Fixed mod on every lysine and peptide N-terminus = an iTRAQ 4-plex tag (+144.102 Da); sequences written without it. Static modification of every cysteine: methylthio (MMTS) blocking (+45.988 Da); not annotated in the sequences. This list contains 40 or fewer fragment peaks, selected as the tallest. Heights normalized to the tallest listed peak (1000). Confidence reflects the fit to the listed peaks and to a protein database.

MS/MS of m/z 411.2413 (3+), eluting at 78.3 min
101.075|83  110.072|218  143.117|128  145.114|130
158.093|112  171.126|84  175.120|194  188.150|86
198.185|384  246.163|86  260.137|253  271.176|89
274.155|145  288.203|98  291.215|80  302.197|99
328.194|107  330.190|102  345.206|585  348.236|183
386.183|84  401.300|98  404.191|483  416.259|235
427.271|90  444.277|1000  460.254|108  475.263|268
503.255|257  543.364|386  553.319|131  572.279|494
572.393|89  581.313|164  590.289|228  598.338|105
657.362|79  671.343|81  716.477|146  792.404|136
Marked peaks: 175.120: y1 | 288.203: y2 | 543.364: y5 | 260.137: b1 | 404.191: b3 | 503.255: b4 | 590.289: b5 | 158.093: y1-NH3 | 271.176: y2-NH3 | 427.271: y4-NH3 | 386.183: b3-H2O | 572.279: b5-H2O | 671.343: b6-H2O | 475.263: a4
Possible identities:
1) DSGVSVVVGLR | near certain
PTMs: only the fixed ones | Elemental formula: C50[13C]3H94N15[15N]O17 | Theoretical neutral mass: 1230.7054 Da | Mass error: -2.7 ppm | Matched intensity: 39% | Bond coverage: 7 of 10 | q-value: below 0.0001 | Protein: Ketol-acid reductoisomerase (NADP(+)) (ilvC, B5EP52) | Precursor neutral mass: 1230.702 Da

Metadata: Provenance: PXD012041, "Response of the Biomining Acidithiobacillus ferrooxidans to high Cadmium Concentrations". Sample species: Acidithiobacillus ferrooxidans ATCC 53993. Sample conditions: strain: ATCC 53993; material: cells; itraq mix: control (114), adapted to 100 mM CdSO4 (115), 60 min shock in 75 mM CdSO4 (116). Digestion enzyme: trypsin. Spectrometer: TripleTOF 5600.